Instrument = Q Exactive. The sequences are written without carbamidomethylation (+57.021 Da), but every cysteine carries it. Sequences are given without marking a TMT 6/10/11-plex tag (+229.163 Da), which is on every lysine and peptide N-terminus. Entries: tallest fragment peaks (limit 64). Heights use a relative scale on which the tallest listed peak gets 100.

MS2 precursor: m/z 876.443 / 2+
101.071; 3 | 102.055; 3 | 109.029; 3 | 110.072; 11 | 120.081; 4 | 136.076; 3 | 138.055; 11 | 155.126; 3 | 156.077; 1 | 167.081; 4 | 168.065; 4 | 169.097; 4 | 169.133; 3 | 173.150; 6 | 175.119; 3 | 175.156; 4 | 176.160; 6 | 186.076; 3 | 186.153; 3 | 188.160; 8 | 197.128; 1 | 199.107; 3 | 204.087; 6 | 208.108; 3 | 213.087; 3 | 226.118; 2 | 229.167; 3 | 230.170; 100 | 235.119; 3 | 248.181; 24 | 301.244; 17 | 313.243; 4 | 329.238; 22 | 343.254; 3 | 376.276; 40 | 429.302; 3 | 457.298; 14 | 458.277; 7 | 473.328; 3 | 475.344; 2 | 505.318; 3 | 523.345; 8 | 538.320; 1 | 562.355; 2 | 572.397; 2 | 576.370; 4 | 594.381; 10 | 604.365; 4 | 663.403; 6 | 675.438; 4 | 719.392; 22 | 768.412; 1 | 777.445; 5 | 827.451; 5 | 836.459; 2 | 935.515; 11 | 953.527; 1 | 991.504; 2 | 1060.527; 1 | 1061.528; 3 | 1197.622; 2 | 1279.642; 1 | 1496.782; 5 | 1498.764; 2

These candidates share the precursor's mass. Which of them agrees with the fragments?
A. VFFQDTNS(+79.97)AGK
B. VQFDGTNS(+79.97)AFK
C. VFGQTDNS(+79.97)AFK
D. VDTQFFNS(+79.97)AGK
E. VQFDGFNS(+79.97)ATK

It's B: VQFDGTNS(+79.97)AFK. For the b and y ions, the match counts are 2 for A, 8 for B, 5 for C, 2 for D and 5 for E.

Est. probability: 99%
Annotated peaks: 230.170 (cleaved tag), 376.276 (y1), 329.238 (b1), 719.392 (b4), 301.244 (a1), 457.298 (b2), 935.515 (y7-H3PO4), 594.381 (y3), 523.345 (y2), 663.403 (y4-H3PO4), 777.445 (y5-H3PO4), 827.451 (precursor-H3PO4^2+), 576.370 (a3), 604.365 (b3), 120.081 (immonium F), 429.302 (a2), 101.071 (immonium Q), 991.504 (b7), 1060.527 (b8-H3PO4)